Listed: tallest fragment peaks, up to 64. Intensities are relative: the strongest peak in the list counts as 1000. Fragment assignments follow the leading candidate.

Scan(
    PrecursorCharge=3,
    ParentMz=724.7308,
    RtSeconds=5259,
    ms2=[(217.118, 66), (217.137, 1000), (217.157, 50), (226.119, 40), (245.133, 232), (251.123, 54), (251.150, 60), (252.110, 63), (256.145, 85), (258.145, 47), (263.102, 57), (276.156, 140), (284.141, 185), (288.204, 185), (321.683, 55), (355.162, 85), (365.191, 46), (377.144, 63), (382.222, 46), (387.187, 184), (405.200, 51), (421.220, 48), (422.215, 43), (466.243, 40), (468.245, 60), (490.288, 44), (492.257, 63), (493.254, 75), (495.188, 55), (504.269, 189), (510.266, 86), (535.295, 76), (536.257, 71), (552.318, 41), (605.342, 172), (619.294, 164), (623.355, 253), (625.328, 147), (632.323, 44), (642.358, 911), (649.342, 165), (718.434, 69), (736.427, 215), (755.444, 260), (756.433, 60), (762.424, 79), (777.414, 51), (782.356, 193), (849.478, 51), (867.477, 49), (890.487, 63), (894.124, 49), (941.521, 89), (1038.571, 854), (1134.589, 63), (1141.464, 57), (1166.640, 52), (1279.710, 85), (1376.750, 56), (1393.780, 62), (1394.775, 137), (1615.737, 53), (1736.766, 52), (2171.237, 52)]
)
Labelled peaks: y2 +LR at 288.20, y5^2+ +PQE at 321.68, y6 +L at 755.44, y7 +W at 941.52, y8 +P at 1038.57, y9 +Q at 1166.64, y10 +L at 1279.71, y11 +N at 1393.78, b2 +MI at 245.13, b6 at 642.36, b10 at 1134.59, y11-17 at 1376.75, b6-17 at 625.33, a2 at 217.14, internal QP at 226.12, internal IH at 251.15, internal HN at 252.11, internal PW-28 at 256.15, internal PW at 284.14, internal PQE at 355.16, internal NIH at 365.19, internal GNIH at 422.22, internal LPQE at 468.25, internal HNLQ at 493.25
Interpretation: MIIGNIHNLQPWLPQELR, secure
Formula: C99H158N28O25S
Calculated mass: 2171.1674 Da
Matched intensity: 58%
Bond coverage: 10 of 17
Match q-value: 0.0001
Measured neutral mass: 2171.171 Da
Order not fixed by the main ion series: M1-I2, I3-I6, P14-E16, L17-R18

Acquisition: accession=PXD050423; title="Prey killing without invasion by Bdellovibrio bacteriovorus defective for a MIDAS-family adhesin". Sample details: organism: Escherichia coli prey with Bdellovibrio bacteriovorus predator; strain: B. bacteriovorus HD100 Δbd0875 on E. coli S17-1; material: empty bdelloplasts enriched by Percoll gradient; genotype: predator deletion of bd0875 (MIDAS adhesin). The peptides come from proteins digested with trypsin. The instrument was Q Exactive, and the fragmentation method was HCD.